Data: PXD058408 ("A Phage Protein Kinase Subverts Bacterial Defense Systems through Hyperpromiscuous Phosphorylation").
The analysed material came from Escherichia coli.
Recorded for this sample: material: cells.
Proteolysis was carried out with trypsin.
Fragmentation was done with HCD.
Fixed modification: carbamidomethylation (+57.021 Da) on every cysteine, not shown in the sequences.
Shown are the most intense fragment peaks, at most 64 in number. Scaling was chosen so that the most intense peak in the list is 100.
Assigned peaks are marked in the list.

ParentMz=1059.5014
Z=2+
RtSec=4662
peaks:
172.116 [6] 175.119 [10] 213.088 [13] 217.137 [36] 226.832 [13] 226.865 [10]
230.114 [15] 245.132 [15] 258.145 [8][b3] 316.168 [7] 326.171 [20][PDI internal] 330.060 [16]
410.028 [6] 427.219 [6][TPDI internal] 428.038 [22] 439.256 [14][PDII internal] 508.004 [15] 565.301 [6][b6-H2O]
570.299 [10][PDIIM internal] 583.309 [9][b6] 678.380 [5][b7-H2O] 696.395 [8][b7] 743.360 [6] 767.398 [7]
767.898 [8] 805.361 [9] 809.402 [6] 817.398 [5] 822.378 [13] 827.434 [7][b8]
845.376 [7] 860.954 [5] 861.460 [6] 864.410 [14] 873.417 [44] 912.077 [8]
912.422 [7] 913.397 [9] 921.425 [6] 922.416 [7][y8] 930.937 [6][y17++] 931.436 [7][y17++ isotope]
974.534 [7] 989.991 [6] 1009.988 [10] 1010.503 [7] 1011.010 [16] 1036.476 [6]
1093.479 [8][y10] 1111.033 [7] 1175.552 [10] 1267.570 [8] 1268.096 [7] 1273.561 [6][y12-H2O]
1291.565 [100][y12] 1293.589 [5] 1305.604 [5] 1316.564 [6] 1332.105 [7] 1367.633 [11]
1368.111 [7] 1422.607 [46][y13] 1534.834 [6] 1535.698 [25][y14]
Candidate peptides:
- GVTPDIIMPTGNEETETGEK (0.90)
Molecular formula: C88H144N22O36S | Mass error: +2.3 ppm | Share of listed intensity explained: 38% | Bond coverage: 6 of 19 | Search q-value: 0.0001 | Source protein: Tail-specific protease (prc, P23865)